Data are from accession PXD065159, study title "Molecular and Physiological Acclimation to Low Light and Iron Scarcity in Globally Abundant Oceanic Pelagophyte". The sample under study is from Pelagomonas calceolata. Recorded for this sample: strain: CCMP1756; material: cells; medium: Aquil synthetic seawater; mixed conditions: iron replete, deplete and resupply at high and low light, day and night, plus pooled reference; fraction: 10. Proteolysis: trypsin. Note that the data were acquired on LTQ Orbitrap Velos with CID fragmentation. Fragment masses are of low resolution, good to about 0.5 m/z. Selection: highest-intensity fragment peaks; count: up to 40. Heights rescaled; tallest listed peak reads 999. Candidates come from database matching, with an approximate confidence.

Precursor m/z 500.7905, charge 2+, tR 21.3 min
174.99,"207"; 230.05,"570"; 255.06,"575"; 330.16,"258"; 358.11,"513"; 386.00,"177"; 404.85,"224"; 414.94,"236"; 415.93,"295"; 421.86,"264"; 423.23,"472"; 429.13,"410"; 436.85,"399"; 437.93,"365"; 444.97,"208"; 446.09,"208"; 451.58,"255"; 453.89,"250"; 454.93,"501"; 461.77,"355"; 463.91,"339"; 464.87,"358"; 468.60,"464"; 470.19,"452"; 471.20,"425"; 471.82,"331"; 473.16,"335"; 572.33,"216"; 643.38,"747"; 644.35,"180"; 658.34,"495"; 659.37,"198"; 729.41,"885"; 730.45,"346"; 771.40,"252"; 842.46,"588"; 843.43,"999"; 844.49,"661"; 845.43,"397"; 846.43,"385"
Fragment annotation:
* 174.99 = y1
* 471.20 = y4
* 572.33 = y5
* 643.38 = y6
* 358.11 = b1
* 429.13 = b2
* 658.34 = b4
* 729.41 = b5
* 330.16 = a1
* 644.35 = y6 13C
* 659.37 = b4 13C
* 730.45 = b5 13C
Interpretation: (tmt)-QATQAPR
Probability correct: 99%
Mods: a TMT 6/10/11-plex tag on the N-terminus
Molecular formula: C39[13C]4H74N13[15N]O13
Share of listed intensity explained: 31%
Bond coverage: 6 of 6
Taxon: Pelagomonas calceolata